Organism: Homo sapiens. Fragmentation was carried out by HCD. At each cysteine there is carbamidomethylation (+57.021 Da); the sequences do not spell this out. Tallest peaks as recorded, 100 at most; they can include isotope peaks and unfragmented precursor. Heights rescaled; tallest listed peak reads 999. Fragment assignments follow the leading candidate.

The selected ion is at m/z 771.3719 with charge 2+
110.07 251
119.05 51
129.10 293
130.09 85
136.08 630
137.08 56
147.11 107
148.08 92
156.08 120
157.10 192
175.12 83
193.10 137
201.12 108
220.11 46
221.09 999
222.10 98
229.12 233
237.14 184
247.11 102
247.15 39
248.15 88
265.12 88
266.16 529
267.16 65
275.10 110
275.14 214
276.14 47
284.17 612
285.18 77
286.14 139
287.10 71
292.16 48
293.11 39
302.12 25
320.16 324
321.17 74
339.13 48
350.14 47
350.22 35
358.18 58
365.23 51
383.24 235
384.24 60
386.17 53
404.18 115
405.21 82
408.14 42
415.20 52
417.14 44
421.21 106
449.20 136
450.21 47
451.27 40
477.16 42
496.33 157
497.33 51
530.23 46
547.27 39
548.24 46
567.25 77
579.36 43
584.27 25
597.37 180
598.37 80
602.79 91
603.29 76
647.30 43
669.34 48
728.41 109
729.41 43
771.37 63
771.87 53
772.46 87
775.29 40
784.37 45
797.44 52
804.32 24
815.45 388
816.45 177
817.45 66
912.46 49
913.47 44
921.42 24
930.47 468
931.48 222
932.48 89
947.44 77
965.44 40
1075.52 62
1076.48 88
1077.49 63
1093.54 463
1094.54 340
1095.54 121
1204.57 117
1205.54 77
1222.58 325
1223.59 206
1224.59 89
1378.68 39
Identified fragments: y1 147.11, y2 284.17, y3 383.24, y4 496.33, y5 597.37, y6 728.41, y7 815.45, y8 930.47, y9 1093.54, y9^2+ 547.27, y10 1222.58, y12 1378.68, b2 221.09, b3 320.16, b4 449.20, y1-H2O 129.10, y1-NH3 130.09, y2-H2O 266.16, y3-H2O 365.23, y5-H2O 579.36, y7-H2O 797.44, y8-H2O 912.46, y9-H2O 1075.52, y10-H2O 1204.57, y10-NH3 1205.54, y10-H2O^2+ 602.79, a2 193.10, a3 292.16, a4 421.21, precursor^2+ 771.37, internal GV 157.10, internal VE-CO 201.12, internal VE 229.12, internal VH 237.14, internal EY-CO 265.12, internal EY-H2O 275.10, internal GVE 286.14, internal EY 293.11, internal EYD 408.14, internal TLVH 451.27, imm(H) 110.07, imm(Y) 136.08, imm(Y) isotope 137.08, b2 isotope 222.10, y2-H2O isotope 267.16, y2 isotope 285.18, b3 isotope 321.17, y3 isotope 384.24, b4 isotope 450.21, y4 isotope 497.33, y5 isotope 598.37, y10-H2O^2+ isotope 603.29, y6 isotope 729.41, precursor^2+ isotope 771.87, y7 isotope 816.45, y8-H2O isotope 913.47, y8 isotope 931.48, y8 2nd isotope 932.48, y9 isotope 1094.54, y9 2nd isotope 1095.54, y10 isotope 1223.59, y10 2nd isotope 1224.59
Possible peptides: {"YGVEYDSMTLVHK": "99%"}
Mods: none
Elemental formula: C69H104N16O22S
Monoisotopic mass: 1540.7232 Da
Precursor mass error: +3.9 ppm
Matched intensity: 81%
Backbone bonds with an ion: 12 of 12
Protein: Tripartite motif-containing protein 16-like protein (TRIM16L, Q309B1)
Protein's organism: Homo sapiens
Measured neutral mass: 1540.729 Da
Residues the ladder does not order: none